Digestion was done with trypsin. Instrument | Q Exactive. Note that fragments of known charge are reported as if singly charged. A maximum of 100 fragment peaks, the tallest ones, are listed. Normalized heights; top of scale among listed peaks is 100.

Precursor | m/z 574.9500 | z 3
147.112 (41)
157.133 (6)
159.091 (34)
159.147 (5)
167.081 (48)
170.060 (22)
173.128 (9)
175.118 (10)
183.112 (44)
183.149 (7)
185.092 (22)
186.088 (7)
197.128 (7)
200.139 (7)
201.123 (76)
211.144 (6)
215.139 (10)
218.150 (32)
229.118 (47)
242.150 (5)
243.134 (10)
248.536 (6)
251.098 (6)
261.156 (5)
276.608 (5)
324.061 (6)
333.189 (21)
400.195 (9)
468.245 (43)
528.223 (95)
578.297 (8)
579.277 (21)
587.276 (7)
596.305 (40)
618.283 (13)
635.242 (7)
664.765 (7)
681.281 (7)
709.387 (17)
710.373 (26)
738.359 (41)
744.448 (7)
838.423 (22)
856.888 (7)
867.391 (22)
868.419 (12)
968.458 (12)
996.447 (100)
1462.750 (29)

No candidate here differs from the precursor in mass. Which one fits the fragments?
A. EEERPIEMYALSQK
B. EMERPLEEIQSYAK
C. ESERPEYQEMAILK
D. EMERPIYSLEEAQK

Answer: B
Ion types: b and y; matched: 2 for A, 7 for B, 1 for C and 2 for D.

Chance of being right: 0.99
Identified fragments:
ion	m/z
y1 +K	147.11
y2 +A	218.15
y4 +SY	468.25
y5 +Q	596.31
y6 +I	709.39
y7 +E	838.42
y12	1462.75
y2-H2O	200.14
y2-NH3	201.12
y5-H2O	578.30
y5-NH3	579.28
b4-H2O	528.22
b6-H2O	738.36
b8-H2O	996.45
internal PL-CO	183.15
internal PL	211.14
internal LE-CO	215.14
internal IQ	242.15
internal LE	243.13
internal PLEEIQ	710.37